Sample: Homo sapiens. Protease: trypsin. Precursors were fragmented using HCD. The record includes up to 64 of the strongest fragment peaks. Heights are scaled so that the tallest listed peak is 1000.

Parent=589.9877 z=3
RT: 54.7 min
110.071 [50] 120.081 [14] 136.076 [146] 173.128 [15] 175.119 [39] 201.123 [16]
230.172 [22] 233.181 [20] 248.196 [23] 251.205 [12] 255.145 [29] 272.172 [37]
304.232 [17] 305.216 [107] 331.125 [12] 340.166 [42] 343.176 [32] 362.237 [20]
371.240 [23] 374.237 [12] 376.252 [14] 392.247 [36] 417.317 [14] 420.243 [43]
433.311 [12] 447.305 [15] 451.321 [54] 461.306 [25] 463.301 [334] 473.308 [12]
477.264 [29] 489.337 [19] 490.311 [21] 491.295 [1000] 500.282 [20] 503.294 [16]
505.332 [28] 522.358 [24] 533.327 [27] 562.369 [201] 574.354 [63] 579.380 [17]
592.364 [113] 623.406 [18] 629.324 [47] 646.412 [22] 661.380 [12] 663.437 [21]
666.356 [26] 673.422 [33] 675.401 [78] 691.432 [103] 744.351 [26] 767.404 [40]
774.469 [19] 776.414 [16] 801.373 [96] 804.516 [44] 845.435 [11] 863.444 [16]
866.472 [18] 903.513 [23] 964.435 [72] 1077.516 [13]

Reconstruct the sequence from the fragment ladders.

In neutral form, the 3+ precursor at m/z 589.9877 has a mass of 1766.941 Da.

Reading from the C-terminal end, the y series starts at water plus a proton (19.018):
y1 175.119: +156.101 = R
y2 272.172: +97.053 = P
y3 371.240: +99.068 = V
y4 500.282: +129.042 = E
y5 629.324: +129.042 = E
y6 744.351: +115.027 = D
y7 801.373: +57.022 = G
y8 964.435: +163.062 = Y
y9 1077.516: +113.081 = L/I
Last y ion to MH+: 690.43 = residues left unassigned

b ions read from the N-terminal end; the starting point is a proton (1.007):
b1 392.247: +391.240 = S with the terminal +304.21
b2 505.332: +113.085 = L/I
b3 592.364: +87.032 = S
b4 691.432: +99.068 = V
b5 804.516: +113.084 = L/I

matched_peptide = (tmtpro)-SISVLYGDEEVPR; calculated_mass = 1766.938 Da. The masses do not tell L from I, so that choice is not read from the ladders.

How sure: confident
Interpreted peaks: 136.08: Y immonium | 175.12: y1 | 255.15: y2-NH3 | 272.17: y2 | 305.22: whole tag | 371.24: y3 | 392.25: b1 | 500.28: y4 | 505.33: b2 | 574.35: b3-H2O | 592.36: b3 | 629.32: y5 | 663.44: a4 | 673.42: b4-H2O | 691.43: b4 | 744.35: y6 | 801.37: y7 | 804.52: b5 | 964.44: y8 | 1077.52: y9